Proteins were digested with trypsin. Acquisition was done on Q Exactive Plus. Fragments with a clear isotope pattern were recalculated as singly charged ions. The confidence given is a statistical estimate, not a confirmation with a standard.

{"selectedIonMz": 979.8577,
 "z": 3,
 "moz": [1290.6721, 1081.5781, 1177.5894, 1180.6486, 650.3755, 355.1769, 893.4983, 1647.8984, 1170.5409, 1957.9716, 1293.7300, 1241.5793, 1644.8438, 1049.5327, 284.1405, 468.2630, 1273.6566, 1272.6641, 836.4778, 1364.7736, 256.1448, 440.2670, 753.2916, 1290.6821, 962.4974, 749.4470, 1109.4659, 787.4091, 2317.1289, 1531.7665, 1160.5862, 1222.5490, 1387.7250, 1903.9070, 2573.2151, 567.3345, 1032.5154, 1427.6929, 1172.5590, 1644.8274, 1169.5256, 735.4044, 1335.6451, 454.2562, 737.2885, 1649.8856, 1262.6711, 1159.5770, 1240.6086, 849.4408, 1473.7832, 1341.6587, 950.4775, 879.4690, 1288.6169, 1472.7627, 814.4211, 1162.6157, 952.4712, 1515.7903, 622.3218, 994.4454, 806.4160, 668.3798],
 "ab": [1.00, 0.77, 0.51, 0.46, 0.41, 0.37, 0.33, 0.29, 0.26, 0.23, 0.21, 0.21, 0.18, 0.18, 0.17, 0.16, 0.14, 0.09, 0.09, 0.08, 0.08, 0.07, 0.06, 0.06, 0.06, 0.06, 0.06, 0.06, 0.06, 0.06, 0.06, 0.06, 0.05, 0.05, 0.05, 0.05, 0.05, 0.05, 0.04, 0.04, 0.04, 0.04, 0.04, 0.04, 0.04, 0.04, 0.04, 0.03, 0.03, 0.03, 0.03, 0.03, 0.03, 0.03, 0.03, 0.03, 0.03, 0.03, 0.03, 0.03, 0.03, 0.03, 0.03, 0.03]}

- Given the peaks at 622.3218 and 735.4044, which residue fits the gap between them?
  That is a gap of 113.0826, so it matches leucine or isoleucine (L/I) (residue mass 113.0841).

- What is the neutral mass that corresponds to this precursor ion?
  Using (m/z − 1.00728) × 3, the mass is 2936.551 Da.

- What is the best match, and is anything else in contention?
  1. ELLEHLNEAQIPWAIVTSGSVPVAHAR - 99%

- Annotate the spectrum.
  1290.6721 b11, 1081.5781 y11, 1177.5894 b10, 1180.6486 y12, 650.3755 y6, 355.1769 int(PWA), 893.4983 y9, 1647.8984 y16, 1293.7300 y13, 1644.8438 b14, 1049.5327 b9, 284.1405 int(PW), 468.2630 int(IPWA), 1273.6566 b11-17, 1272.6641 b11-18, 836.4778 y8, 1364.7736 y14, 256.1448 int(PW-28), 749.4470 y7, 787.4091 b13^2, 1387.7250 b12, 567.3345 int(PWAIV), 735.4044 b6, 454.2562 y4, 1262.6711 a11, 1159.5770 b10-18, 879.4690 b15^2, 622.3218 b5, 668.3798 int(PWAIVT)